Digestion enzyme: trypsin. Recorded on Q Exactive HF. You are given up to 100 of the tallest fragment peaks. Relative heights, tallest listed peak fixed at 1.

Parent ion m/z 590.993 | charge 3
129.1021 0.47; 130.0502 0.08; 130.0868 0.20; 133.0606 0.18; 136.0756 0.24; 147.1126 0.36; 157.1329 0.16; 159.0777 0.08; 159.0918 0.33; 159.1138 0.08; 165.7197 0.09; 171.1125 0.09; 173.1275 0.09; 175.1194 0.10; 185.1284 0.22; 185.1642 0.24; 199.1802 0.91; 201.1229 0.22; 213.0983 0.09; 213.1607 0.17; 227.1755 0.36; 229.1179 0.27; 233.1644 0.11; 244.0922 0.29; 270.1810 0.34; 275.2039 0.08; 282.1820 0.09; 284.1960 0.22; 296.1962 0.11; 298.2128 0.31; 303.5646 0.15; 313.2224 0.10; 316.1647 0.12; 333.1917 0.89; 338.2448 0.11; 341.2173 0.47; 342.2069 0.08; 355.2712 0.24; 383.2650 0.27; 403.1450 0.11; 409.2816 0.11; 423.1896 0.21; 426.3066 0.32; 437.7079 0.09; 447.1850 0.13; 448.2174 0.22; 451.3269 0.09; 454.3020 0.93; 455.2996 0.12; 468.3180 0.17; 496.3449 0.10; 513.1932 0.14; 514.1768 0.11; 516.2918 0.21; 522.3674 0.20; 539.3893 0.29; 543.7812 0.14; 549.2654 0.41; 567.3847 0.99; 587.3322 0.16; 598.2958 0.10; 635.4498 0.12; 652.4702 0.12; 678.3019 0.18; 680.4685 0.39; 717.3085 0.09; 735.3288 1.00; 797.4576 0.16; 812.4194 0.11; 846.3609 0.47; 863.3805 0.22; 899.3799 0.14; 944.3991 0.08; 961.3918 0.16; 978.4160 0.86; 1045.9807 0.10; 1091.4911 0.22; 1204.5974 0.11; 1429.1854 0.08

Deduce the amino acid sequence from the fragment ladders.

Precursor m/z 590.993 at 3+ works out to 1769.957 Da neutral mass.

From the C-terminus, the y series, with water plus one proton (19.018) as its origin:
y1 147.1126: +128.0948 = K
y2 333.1917: +186.0791 = W
y3 448.2174: +115.0257 = D
y4 549.2654: +101.0480 = T
y5 678.3019: +129.0365 = E
y6 735.3288: +57.0269 = G
y7 863.3805: +128.0517 = Q
y8 978.4160: +115.0355 = D
y9 1091.4911: +113.0751 = L/I
Whole peptide (MH+) minus the last y ion: 679.47 = residues left unassigned

The b series is read from the N-terminus and starts from a proton (1.007):
b2 227.1755: +226.1682 = a mass that would fit L/I + L/I
b3 284.1960: +57.0205 = G
b4 383.2650: +99.0690 = V
b5 496.3449: +113.0799 = L/I
b6 567.3847: +71.0398 = A
b7 680.4685: +113.0838 = L/I

Together the steps give {226.1682}GVLALLDQGETDWK, with each open stretch written as its mass. Any L could be I.

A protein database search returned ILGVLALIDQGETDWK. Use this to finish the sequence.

226.1682 Da is IL, whose residues add up to 226.168.
Peptide mass: 1769.956 Da (calculated).

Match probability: 99%
Labelled peaks: y1 147.1126; y2 333.1917; y3 448.2174; y4 549.2654; y5 678.3019; y6 735.3288; y7 863.3805; y8 978.4160; y9 1091.4911; b2 227.1755; b3 284.1960; b4 383.2650; b5 496.3449; b6 567.3847; b7 680.4685; y1-H2O 129.1021; y1-NH3 130.0868; y2-NH3 316.1647; y6-H2O 717.3085; y7-NH3 846.3609; y7-H2O^2+ 423.1896; y8-NH3 961.3918; a2 199.1802; a4 355.2712; a6 539.3893; a7 652.4702; internal LA-CO 157.1329; internal LG 171.1125; internal LA 185.1284; internal VL-CO 185.1642; internal ID-CO 201.1229; internal VL 213.1607; internal ID 229.1179; internal DQ 244.0922; internal LGV 270.1810; internal LAL 298.2128; internal GVLA 341.2173; internal GETD 403.1450; imm W 159.0918